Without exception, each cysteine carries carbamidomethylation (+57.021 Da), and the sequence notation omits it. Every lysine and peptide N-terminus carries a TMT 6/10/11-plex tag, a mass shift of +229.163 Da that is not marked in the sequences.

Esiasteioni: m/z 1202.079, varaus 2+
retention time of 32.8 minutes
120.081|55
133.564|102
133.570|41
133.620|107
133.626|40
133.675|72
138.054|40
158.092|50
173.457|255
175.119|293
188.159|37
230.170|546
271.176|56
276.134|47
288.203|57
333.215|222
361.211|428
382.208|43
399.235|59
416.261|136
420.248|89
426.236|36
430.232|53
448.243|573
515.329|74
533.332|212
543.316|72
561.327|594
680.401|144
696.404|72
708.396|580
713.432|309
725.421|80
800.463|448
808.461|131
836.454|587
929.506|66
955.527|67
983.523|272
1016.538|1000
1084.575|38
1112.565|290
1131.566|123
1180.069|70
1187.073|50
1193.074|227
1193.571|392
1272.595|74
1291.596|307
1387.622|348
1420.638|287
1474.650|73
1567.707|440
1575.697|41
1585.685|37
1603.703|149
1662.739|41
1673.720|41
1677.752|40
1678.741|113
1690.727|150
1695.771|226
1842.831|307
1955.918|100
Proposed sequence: MSLFQFECDSESPTVQLR (almost certain, 99%)
Explained intensity: 92%; Cleavages seen: 16 of 17; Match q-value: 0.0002; Source protein: Fascin-3 (FSCN3, Q9NQT6); Species: Homo sapiens; Measured neutral mass: 2402.143 Da
Ion assignments: {"y9": 1016.538, "b3": 561.327, "b5": 836.454, "b4": 708.396, "b2": 448.243, "tag ion": 230.170, "y7": 800.463, "y13": 1567.707, "b1": 361.211, "precursor-NH3^2": 1193.571, "b9": 1387.622, "y6": 713.432, "y11": 1291.596, "y15": 1842.831, "y1": 175.119, "b7": 1112.565, "y12": 1420.638, "b6": 983.523, "precursor-H2O^2": 1193.074, "y14": 1695.771, "a1": 333.215, "a3": 533.332, "b12": 1690.727, "b11": 1603.703, "a4": 680.401, "y3": 416.261, "a5": 808.461, "y10": 1131.566, "y14-NH3": 1678.741, "y16": 1955.918, "a2": 420.248, "b8": 1272.595, "y4": 515.329, "b10": 1474.650, "y6-NH3": 696.404, "b3-H2O": 543.316, "a6": 955.527, "y8": 929.506, "y3-NH3": 399.235, "y2": 288.203, "y2-NH3": 271.176, "Imm-F": 120.081, "b2-H2O": 430.232, "y1-NH3": 158.092, "int FQ": 276.134, "a12": 1662.739, "a11": 1575.697, "y14-H2O": 1677.752, "a7": 1084.575, "b11-H2O": 1585.685, "int PTVQ": 426.236}

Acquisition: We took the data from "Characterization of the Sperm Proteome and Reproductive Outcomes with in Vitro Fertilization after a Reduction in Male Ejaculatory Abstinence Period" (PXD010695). The specimen is from Homo sapiens. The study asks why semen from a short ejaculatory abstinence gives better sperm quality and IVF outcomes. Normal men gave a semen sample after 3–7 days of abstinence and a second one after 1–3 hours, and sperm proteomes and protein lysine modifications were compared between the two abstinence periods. Conditions of this sample: material: sperm from semen; clinical group: normal. Digestion enzyme: trypsin. Acquired on Orbitrap Fusion with HCD.